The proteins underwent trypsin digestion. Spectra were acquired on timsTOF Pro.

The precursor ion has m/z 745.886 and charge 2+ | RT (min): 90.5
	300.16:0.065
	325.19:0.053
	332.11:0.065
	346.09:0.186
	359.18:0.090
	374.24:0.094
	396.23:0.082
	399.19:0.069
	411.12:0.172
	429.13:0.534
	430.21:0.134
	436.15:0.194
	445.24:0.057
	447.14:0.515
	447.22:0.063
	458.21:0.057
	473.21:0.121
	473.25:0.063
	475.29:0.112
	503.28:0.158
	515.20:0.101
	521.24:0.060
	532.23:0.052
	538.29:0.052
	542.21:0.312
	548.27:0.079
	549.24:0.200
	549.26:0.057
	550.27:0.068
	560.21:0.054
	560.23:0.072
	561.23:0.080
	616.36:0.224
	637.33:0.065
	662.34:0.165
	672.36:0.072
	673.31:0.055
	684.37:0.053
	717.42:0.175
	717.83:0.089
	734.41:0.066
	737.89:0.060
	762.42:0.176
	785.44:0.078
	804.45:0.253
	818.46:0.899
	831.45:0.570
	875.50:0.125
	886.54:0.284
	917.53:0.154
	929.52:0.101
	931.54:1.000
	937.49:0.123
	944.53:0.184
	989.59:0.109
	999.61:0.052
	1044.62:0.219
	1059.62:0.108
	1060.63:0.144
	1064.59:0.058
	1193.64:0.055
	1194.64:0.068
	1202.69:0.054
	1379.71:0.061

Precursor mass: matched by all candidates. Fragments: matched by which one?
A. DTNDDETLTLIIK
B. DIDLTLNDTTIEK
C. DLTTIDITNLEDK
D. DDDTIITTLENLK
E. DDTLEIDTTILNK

DDDTIITTLENLK, option D. Matched b and y ion counts: 0 for A, 0 for B, 0 for C, 11 for D and 4 for E.

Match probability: 99%
Peak annotations: 332.11 (int. DDT) | 346.09 (b3) | 374.24 (y3) | 429.13 (b4-18) | 447.14 (b4) | 503.28 (y4) | 542.21 (b5-18) | 560.21 (b5) | 616.36 (y5) | 673.31 (b6) | 717.42 (y6) | 818.46 (y7) | 931.54 (y8) | 1044.62 (y9)